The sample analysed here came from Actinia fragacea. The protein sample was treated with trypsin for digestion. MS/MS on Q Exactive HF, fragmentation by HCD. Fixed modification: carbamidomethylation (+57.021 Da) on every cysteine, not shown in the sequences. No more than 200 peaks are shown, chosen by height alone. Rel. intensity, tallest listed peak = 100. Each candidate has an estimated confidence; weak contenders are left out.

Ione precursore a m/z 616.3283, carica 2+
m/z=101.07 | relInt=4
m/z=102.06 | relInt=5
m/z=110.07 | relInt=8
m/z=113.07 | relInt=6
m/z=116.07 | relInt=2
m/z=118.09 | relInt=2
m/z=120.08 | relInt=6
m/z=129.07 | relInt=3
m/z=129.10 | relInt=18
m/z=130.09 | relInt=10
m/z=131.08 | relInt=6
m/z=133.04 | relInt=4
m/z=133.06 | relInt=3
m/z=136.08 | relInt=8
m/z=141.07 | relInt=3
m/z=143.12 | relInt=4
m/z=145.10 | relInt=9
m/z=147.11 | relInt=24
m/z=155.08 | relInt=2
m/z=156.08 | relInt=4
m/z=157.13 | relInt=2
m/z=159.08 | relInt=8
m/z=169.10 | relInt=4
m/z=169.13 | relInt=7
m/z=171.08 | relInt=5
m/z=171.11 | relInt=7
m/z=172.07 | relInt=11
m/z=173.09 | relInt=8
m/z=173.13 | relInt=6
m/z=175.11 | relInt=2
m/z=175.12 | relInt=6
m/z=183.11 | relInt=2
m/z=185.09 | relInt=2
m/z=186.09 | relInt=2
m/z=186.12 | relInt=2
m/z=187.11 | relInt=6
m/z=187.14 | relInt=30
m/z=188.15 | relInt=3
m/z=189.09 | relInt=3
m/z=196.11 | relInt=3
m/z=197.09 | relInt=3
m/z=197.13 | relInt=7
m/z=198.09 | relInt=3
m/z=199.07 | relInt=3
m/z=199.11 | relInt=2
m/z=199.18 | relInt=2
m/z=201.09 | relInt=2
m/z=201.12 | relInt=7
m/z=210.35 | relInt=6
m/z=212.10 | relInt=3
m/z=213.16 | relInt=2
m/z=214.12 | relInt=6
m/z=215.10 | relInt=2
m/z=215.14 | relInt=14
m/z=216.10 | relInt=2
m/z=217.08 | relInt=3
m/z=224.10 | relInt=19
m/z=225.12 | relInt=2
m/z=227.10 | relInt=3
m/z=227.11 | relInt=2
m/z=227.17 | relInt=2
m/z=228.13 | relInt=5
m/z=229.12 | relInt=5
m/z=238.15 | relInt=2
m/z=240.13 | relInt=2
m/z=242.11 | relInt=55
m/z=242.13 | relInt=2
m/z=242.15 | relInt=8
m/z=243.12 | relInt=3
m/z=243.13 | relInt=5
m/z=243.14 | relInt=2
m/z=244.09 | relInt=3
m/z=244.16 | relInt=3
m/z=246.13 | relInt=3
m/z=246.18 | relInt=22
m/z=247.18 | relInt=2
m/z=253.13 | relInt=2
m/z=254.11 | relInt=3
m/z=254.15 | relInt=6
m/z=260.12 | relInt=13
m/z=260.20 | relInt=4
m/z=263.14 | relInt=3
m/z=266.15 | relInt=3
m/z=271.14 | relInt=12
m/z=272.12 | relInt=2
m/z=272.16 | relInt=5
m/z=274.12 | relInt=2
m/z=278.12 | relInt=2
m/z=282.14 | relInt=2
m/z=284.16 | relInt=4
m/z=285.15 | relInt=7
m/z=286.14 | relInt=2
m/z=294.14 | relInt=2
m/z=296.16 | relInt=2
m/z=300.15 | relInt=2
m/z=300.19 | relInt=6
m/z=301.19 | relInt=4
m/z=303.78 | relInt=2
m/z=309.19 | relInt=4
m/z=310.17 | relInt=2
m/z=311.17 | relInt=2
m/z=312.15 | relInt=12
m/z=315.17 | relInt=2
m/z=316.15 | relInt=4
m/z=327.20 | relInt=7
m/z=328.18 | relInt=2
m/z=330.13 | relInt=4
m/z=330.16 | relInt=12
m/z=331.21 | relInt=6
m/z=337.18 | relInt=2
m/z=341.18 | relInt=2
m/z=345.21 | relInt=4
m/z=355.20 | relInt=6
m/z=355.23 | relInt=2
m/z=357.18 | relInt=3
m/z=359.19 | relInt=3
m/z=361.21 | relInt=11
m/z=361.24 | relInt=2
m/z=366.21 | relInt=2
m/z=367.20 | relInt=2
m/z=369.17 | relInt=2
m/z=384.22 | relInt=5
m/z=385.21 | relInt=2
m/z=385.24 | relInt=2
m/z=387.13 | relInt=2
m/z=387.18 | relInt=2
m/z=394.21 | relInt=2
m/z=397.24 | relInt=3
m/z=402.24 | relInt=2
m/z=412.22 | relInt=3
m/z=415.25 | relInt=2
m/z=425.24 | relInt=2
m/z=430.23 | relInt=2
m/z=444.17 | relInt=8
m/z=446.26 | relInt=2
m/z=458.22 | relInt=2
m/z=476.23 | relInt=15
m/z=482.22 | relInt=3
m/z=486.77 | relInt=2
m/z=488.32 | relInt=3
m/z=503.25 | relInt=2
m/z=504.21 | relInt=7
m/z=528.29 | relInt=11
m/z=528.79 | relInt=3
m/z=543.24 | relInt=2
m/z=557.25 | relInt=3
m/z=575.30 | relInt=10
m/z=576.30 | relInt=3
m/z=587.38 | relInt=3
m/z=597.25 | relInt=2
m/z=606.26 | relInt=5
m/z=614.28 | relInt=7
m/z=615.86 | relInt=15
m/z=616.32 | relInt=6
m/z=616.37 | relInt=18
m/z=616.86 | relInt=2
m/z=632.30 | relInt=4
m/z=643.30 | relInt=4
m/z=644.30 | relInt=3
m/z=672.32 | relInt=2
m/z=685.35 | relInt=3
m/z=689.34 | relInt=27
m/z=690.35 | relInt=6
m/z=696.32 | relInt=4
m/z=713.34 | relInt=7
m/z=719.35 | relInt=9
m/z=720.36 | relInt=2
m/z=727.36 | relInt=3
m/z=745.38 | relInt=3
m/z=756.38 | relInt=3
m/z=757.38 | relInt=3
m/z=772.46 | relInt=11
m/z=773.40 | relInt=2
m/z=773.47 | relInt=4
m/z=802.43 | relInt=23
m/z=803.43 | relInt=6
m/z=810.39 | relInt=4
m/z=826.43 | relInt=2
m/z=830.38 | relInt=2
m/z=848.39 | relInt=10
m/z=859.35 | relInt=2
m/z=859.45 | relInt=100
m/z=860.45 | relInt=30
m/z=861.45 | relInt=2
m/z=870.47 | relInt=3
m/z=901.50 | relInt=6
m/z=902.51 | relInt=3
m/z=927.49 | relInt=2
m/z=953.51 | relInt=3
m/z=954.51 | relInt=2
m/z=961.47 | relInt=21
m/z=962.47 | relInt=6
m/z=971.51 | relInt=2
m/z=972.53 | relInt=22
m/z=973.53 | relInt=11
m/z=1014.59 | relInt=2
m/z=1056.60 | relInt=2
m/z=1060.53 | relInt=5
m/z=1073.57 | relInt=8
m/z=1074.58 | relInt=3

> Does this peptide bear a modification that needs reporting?
No modification to report.

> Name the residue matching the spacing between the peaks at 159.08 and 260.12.
Gap 101.04: threonine (T), residue mass 101.05.

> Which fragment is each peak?
147.11 is y(1)+; 246.18 is y(2)+; 361.21 is y(3)+; 476.23 is y(4)+; 575.30 is y(5)+; 689.34 is y(6)+; 802.43 is y(7)+; 859.45 is y(8)+; 972.53 is y(9)+; 486.77 is y(9)++; 1073.57 is y(10)+; 159.08 is b(2)+; 260.12 is b(3)+; 430.23 is b(5)+; 129.10 is y(1)-H2O+; 130.09 is y(1)-NH3+; 458.22 is y(4)-H2O+; 672.32 is y(6)-NH3+; 528.29 is y(10)-H2O++; 141.07 is b(2)-H2O+; 242.11 is b(3)-H2O+; 355.20 is b(4)-H2O+; 412.22 is b(5)-H2O+; 131.08 is a(2)+; 143.12 is internal LG-CO; 171.08 is internal ST-H2O; 171.11 is internal LG; 186.12 is internal NV-CO; 187.11 is internal VD-CO; 187.14 is internal TL-CO; 189.09 is internal ST; 197.13 is internal TL-H2O; 214.12 is internal NV; 215.10 is internal VD; 215.14 is internal TL; 228.13 is internal LN; 254.15 is internal TLG-H2O; 272.16 is internal TLG; 285.15 is internal GLN; 327.20 is internal LNV; 330.13 is internal VDD; 359.19 is internal STLG; 384.22 is internal GLNV; 385.24 is internal TLGL; 444.17 is internal NVDD; 188.15 is internal TL-CO iso1; 243.12 is b(3)-H2O+ iso1; 247.18 is y(2)+ iso1; 528.79 is y(10)-H2O++ iso1; 576.30 is y(5)+ iso1; 690.35 is y(6)+ iso1; 803.43 is y(7)+ iso1; 860.45 is y(8)+ iso1; 861.45 is y(8)+ iso2; 973.53 is y(9)+ iso1; 1074.58 is y(10)+ iso1

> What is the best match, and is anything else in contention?
ASTLGLNVDDVK, very strong, 99%

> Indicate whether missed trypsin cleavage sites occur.
Missed sites: 0.

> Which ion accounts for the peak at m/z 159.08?
The peak at m/z 159.08 belongs to b(2)+, i.e. the first 2 residues (AS), charge 1+.

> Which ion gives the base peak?
Peak m/z 859.45 -> y(8)+: the last 8 residues (GLNVDDVK), charge 1+.

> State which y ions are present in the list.
y1, y2, y3, y4, y5, y6, y7, y8, y9 and y10.